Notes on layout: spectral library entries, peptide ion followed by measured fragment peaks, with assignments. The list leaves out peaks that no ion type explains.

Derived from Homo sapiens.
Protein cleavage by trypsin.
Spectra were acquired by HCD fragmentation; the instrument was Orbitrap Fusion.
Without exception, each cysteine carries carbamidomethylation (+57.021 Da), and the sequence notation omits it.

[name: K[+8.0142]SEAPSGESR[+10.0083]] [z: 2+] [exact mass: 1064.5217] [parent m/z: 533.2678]
# mass/charge|relative abundance|Annotation
185.127|33|y1
642.306|83|y6
713.344|50|y7
842.386|42|y8
929.416|100|y9
//
ID confidence: secure, 99%

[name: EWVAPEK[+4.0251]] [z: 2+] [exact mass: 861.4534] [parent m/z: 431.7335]
# mass/charge|relative abundance|Annotation
133.127|6|y1-H2O
134.111|4|y1-NH3
151.138|14|y1
159.092|5|W immonium
262.170|10|y2-H2O
280.180|12|y2
288.134|14|a2
316.132|3|b2
359.225|7|y3-H2O
377.233|100|y3
397.186|10|b3-H2O
448.270|64|y4
547.339|27|y5
//
ID confidence: secure, 99%

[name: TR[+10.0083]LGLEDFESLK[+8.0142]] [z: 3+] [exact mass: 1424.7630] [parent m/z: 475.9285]
# mass/charge|relative abundance|Annotation
120.081|48|F immonium
137.116|10|y1-H2O
155.127|22|y1
173.129|5|SL-CO internal
201.125|12|SL internal
235.108|19|DF-CO internal
251.138|17|b2-NH3
263.102|7|DF internal
268.164|15|b2
268.210|15|y2
277.118|9|FE internal
316.179|4|y5++
346.139|9|FES-H2O internal
353.254|5|a3
355.243|39|y3
364.149|9|FES internal
374.134|4|EDF-H2O internal
381.252|5|b3
392.145|9|EDF internal
410.274|9|a4
438.270|100|b4
466.276|17|y4-H2O
479.178|8|DFES internal
484.287|36|y4
523.359|66|a5
551.355|95|b5
613.348|5|y5-H2O
631.354|39|y5
652.398|11|a6
680.397|26|b6
728.374|5|y6-H2O
746.380|53|y6
777.411|6|b7-H2O
795.424|36|b7
857.414|19|y7-H2O
875.423|15|y7
942.485|3|b8
//
ID confidence: secure, 99%